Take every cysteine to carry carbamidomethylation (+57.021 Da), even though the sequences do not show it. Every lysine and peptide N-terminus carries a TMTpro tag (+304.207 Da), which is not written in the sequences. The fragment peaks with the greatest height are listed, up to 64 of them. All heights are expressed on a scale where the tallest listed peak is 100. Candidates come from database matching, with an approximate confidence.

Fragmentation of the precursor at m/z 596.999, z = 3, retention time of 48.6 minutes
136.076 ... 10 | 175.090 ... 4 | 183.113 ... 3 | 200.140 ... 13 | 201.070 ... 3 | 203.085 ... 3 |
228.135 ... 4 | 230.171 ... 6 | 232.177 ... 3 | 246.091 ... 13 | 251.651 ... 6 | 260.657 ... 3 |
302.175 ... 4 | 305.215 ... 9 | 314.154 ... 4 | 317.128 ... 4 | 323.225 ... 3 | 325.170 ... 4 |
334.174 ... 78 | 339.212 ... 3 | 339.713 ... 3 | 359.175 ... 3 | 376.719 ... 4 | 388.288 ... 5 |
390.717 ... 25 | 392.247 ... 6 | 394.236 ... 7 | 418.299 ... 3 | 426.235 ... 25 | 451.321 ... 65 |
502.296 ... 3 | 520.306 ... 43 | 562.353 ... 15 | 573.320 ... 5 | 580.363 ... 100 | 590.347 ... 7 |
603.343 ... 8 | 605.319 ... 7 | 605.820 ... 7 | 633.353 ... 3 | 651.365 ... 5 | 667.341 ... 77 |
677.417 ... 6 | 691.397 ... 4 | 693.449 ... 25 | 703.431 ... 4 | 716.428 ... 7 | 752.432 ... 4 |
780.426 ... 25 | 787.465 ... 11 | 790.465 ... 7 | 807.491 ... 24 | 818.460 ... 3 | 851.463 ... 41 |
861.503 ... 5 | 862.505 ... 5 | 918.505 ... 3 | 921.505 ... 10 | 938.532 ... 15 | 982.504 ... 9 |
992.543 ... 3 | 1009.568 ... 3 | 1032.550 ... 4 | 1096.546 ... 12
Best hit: SQM(ox)LAMNIEK (confident)
Modified residues: oxidation on M3
Theoretical neutral mass: 1787.9771 Da
Bonds covered: 9 of 9
Protein match: Eukaryotic translation initiation factor 3 subunit E (Eif3e, P60229)
Residues: 415-424
Observed mass: 1787.975 Da
Assigned peaks: 175.090 is internal AM-CO | 200.140 is internal NI-CO | 203.085 is internal AM | 228.135 is internal NI | 246.091 is internal MN | 305.215 is whole tag | 317.128 is internal AMN | 359.175 is internal MNI | 392.247 is b1 | 451.321 is y1 | 502.296 is b2-H2O | 520.306 is b2 | 562.353 is y2-H2O | 580.363 is y2 | 603.343 is b3-CH4SO | 667.341 is b3 | 693.449 is y3 | 716.428 is b4-CH4SO | 752.432 is a4 | 780.426 is b4 | 787.465 is b5-CH4SO | 790.465 is y4-NH3 | 807.491 is y4 | 851.463 is b5 | 918.505 is b6-CH4SO | 921.505 is y5-NH3 | 938.532 is y5 | 982.504 is b6 | 992.543 is y6-NH3 | 1009.568 is y6 | 1032.550 is b7-CH4SO | 1096.546 is b7

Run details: Sample: Mus musculus. Conditions of this sample: extract: streptavidin-enriched biotinylated proteins; fraction: fraction 7. Digest: trypsin. Peptide fragmentation: HCD.